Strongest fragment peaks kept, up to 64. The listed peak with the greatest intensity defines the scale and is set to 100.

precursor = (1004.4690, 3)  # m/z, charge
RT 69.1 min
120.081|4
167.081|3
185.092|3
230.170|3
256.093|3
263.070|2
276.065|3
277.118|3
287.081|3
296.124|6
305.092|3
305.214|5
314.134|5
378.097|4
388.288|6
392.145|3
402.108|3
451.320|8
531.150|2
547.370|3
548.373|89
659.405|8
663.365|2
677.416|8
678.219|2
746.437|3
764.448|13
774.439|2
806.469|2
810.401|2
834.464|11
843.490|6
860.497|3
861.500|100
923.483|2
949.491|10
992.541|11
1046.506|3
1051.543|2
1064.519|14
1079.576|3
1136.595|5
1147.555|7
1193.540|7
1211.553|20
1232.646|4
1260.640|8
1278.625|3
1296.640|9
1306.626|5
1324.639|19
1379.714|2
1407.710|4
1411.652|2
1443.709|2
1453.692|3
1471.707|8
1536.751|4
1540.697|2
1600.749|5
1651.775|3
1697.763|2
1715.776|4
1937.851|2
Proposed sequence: DSAQK(tmtpro)DDM(ox)IFEDC(cam)GSMPSEPK(tmtpro)
Confidence in the match: almost certain, 99%
Elemental formula: C113[13C]14H201N27[15N]4O46S3 | Theoretical neutral mass: 3010.3855 Da | Precursor mass error: -0.1 ppm | Taxon: Rattus norvegicus
Peak labels: {"immonium F": 120.081, "internal PS-H2O": 167.081, "internal PS": 185.092, "b_3-H2O": 256.093, "internal DM(ox)": 263.070, "internal DC(cam)": 276.065, "internal FE": 277.118, "internal C(cam)GS-H2O": 287.081, "internal PSE-H2O": 296.124, "internal C(cam)GS": 305.092, "intact tag": 305.214, "internal PSE": 314.134, "internal DDM(ox)": 378.097, "internal FED": 392.145, "y_1": 451.320, "y_2": 548.373, "y_3-H2O": 659.405, "internal K(tmtpro)DD": 663.365, "y_3": 677.416, "y_4-H2O": 746.437, "y_4": 764.448, "a_5": 806.469, "internal K(tmtpro)DDM(ox)": 810.401, "b_5": 834.464, "y_5-H2O": 843.490, "y_5": 861.500, "b_6": 949.491, "y_6": 992.541, "b_7-H2O": 1046.506, "b_7": 1064.519, "y_7": 1079.576, "y_8": 1136.595, "b_8-CH4SO": 1147.555, "b_8-H2O": 1193.540, "b_8": 1211.553, "b_9-CH4SO": 1260.640, "y_9-H2O": 1278.625, "a_9": 1296.640, "b_9-H2O": 1306.626, "b_9": 1324.639, "b_10-CH4SO": 1407.710, "y_10": 1411.652, "a_10": 1443.709, "b_10-H2O": 1453.692, "b_10": 1471.707, "b_11-CH4SO": 1536.751, "y_11": 1540.697, "b_11": 1600.749, "b_12-CH4SO": 1651.775, "b_12-H2O": 1697.763, "b_12": 1715.776}

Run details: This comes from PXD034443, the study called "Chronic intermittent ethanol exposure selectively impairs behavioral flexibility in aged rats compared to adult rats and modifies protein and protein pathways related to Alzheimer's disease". The sample material stems from Rattus norvegicus. Young adult (8 weeks) and aged (70 weeks) rats received ethanol or water by gavage every other day ten times, then were tested for spatial memory and behavioral flexibility. Hippocampal proteomes and phosphoproteomes were compared between ethanol- and water-treated rats within each age group using TMTpro multiplexing, with one plex per age group fractionated into many runs. Sample conditions: material: hippocampus; time: young adult (8 weeks old at start); tmt mix: ethanol gavage and water gavage rats; fraction: 7. Proteolysis was carried out with trypsin. Measurements were performed with Q Exactive HF as the instrument.